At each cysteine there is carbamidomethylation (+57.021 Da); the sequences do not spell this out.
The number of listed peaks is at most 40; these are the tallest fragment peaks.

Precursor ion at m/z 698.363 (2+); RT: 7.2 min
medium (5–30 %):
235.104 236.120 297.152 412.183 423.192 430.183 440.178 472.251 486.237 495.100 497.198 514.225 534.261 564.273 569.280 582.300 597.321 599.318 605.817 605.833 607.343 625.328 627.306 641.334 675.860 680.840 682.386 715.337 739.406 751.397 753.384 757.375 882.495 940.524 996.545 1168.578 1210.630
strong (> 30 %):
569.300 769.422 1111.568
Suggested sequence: unassigned

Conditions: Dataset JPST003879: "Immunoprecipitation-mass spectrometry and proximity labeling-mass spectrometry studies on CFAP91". Biological source: Mus musculus. Sample details: method: nanoLC-MS/MS, timsTOF Pro. Digested with trypsin.